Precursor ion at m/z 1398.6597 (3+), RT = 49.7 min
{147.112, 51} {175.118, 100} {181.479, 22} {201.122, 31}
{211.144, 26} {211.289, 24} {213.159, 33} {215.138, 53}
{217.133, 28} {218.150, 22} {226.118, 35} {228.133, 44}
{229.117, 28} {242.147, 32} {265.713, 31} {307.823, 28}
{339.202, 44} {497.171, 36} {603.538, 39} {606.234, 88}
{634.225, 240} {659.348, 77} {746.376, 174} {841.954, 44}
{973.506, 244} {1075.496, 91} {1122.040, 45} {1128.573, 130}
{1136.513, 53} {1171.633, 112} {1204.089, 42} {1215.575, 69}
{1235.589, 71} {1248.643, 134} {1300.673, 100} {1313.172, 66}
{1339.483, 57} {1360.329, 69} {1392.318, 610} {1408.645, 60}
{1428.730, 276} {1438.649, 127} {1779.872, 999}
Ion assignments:
175.12 → y1
659.35 → y6
746.38 → y7
973.51 → y9
1171.63 → y11
1300.67 → y12
1428.73 → y13
1248.64 → y22^2+
497.17 → b4
634.23 → b5
1339.48 → b11
1438.65 → b24-17^2+
606.23 → a5
1392.32 → precursor-18^3+
201.12 → int. LS
211.14 → int. PL
226.12 → int. PQ
228.13 → int. NL
229.12 → int. EV
242.15 → int. LQ
339.20 → int. PLQ
Candidate: DSYMHPQFMSDVMKPLQIEQLMDQEVVNLSGGELQR via the M+1 peak
Certainty: speculative, 35%
Lower-ranked matches: DSYMHPQFMSDVMKPLQ[+0.9840]IEQLMDQEVVNLSGGELQR - speculative, 35%; DSYMHPQFMSDVMKPLQIEQ[+0.9840]LMDQEVVNLSGGELQR - speculative, 10%; DSYMHPQ[+0.9840]FMSDVMKPLQIEQLMDQEVVNLSGGELQR - speculative, 10%
From protein: ABC transporter E family member 2 (ABCE2, Q8LPJ4)
Position in protein: 440-475
Measured neutral mass: 4192.957 Da (M+1 peak)

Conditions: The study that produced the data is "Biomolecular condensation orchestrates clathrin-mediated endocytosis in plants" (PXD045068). The sample derives from Arabidopsis thaliana. The sample: strain: PSB-D; material: cell suspension culture. Proteolytic enzyme: trypsin. Which instrument? Q Exactive.